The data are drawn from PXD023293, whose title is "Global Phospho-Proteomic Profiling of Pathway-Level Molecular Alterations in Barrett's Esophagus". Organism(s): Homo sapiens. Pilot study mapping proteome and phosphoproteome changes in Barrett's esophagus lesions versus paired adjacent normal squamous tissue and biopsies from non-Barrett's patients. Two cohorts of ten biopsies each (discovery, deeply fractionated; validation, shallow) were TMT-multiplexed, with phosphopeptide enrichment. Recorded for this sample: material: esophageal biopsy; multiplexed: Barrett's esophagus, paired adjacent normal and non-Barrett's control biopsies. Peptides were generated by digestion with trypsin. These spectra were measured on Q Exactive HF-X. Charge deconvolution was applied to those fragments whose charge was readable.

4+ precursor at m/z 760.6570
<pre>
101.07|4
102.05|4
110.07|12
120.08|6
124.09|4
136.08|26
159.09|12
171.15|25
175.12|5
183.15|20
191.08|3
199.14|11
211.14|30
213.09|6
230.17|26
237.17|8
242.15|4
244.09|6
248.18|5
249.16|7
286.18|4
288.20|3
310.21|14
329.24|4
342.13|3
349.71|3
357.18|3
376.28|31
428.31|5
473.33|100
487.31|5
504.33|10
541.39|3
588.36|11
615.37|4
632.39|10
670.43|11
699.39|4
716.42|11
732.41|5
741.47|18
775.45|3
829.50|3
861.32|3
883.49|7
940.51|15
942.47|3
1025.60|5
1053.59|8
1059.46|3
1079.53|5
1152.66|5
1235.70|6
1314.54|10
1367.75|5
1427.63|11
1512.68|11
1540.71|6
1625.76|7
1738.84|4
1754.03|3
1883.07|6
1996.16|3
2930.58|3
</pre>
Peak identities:
ion	m/z
y1	376.28
y2	473.33
y2++	237.17
y3	588.36
y4	716.42
y5	829.50
b2	199.14
b3	286.18
b9	1059.46
b13	1512.68
b14	1625.76
b15	1738.84
y4-NH3	699.39
y4-H2O++	349.71
a2	171.15
int. PL-CO	183.15
int. PL	211.14
int. DP	213.09
int. IQ	242.15
int. EN	244.09
int. PLV	310.21
int. LNE	357.18
immonium Q	101.07
immonium E	102.05
immonium H	110.07
immonium F	120.08
immonium Y	136.08
tag ion	230.17
Possible peptides:
#1 VVSMDENFHPLNELIPLVYIQDPK[TMT6plex], 0.90
Mods: a TMT 6/10/11-plex tag on K24 | Formula: C137[13C]4H220N31[15N]O40S | Theoretical neutral mass: 3038.5990 Da | Backbone bonds with an ion: 11 of 23 | Species: Homo sapiens | Precursor neutral mass: 3038.599 Da | Residues whose order the peaks leave open: M4-H9, P10-E13, P16-Y19